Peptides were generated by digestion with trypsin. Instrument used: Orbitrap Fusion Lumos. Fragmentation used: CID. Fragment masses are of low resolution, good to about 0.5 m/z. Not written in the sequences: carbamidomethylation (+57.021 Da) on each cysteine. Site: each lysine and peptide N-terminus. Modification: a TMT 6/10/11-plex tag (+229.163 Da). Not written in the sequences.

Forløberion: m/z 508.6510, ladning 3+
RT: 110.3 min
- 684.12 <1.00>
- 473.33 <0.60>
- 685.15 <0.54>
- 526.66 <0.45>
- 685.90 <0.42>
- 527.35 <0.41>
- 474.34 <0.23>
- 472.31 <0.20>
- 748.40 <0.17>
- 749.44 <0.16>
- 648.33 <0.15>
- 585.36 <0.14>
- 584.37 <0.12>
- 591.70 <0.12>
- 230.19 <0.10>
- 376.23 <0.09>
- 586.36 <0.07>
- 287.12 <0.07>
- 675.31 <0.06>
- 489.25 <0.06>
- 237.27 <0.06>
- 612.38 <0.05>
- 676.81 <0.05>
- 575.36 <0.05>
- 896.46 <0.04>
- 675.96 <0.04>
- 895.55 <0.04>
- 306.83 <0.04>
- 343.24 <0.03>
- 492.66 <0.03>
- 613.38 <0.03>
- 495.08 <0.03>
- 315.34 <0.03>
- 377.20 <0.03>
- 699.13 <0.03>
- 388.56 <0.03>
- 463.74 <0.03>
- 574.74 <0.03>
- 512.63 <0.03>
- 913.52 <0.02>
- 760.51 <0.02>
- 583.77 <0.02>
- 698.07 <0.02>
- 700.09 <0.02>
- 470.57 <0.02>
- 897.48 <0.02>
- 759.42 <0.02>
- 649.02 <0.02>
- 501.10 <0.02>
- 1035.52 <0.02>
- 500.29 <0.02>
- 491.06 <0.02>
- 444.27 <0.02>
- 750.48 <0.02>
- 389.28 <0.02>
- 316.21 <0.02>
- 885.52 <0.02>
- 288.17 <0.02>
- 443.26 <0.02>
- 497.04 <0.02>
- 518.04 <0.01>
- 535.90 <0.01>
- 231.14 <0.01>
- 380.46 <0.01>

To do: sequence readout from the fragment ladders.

Neutral precursor mass: 1522.931 Da, from m/z 508.6510 at charge 3+.

b ladder as read from the N-terminus, with a proton (1.007) as the base:
b1 343.24: +342.23 = L/I with the terminal +229.16
b2 472.31: +129.07 = E
b3 585.36: +113.05 = L/I
b4 748.40: +163.04 = Y
b5 895.55: +147.15 = F
Last b -> MH+ - H2O (whole peptide): 610.38 = residues not identified by this step

What the steps support is LELYF(610.38 Da); they leave the rest open. L = Leu or Ile.

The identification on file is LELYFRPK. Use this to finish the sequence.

The gap of 610.38 is RPK[+229.1629], calculated 610.412.
Calculated mass 1522.928 Da; observed 1522.931 Da.

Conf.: 99%
Interpreted peaks:
376.23: y1
473.33: y2
591.70: y7(2+)
343.24: b1
472.31: b2
585.36: b3
748.40: b4
895.55: b5
574.74: b7(2+)
612.38: y3-NH3
759.42: y4-NH3
526.66: y6(2+) or b6(2+)
377.20: y1 isotope
474.34: y2 isotope
586.36: b3 isotope